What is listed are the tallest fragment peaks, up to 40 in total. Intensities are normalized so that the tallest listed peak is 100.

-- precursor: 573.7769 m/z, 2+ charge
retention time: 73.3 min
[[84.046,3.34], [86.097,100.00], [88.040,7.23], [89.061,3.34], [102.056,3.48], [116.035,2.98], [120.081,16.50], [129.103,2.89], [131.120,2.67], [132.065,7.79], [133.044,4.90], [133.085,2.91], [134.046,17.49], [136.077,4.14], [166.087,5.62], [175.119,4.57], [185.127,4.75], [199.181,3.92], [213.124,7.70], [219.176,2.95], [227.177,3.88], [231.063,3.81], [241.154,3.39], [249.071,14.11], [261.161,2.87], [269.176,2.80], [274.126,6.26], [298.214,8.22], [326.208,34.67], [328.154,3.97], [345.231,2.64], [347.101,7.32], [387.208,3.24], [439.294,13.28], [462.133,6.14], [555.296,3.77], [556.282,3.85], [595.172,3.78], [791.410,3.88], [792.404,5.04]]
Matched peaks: 84.046 (immonium E-H2O); 86.097 (immonium L/I); 88.040 (immonium D); 102.056 (immonium E); 116.035 (y(1)-H2O+); 133.044 (immonium C(cam)); 134.046 (y(1)+); 185.127 (a(2)+); 199.181 (int. LL-CO); 213.124 (b(2)+); 227.177 (int. LL); 231.063 (y(2)-H2O+); 249.071 (y(2)+); 274.126 (int. LC[+57.0215]); 298.214 (a(3)+); 326.208 (b(3)+); 347.101 (int. C[+57.0215]GE); 387.208 (int. LLC[+57.0215]); 439.294 (b(4)+); 462.133 (int. C[+57.0215]GED); 595.172 (y(5)+)
Best candidate: [+27.9949]-ALLLLC[+57.0215]GEDD
Probability correct: 85%
Alternative assignments: none
Error: +10.3 ppm | Backbone bonds with an ion: 6 of 9 | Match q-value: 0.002 | Protein match: Annexin A5 (ANXA5, P08758) | Protein positions: 311-320 | Order taken from the database: A1-L2, C6-E8

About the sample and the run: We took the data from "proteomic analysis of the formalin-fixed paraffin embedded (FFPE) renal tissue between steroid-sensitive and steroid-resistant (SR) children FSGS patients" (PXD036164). Biological source: Homo sapiens. Sample details: material: kidney biopsy, formalin-fixed paraffin-embedded; clinical group: focal segmental glomerulosclerosis (children). The protein sample was treated with trypsin for digestion. The peptide ions were fragmented by HCD; the mass spectrometer was Q Exactive HF.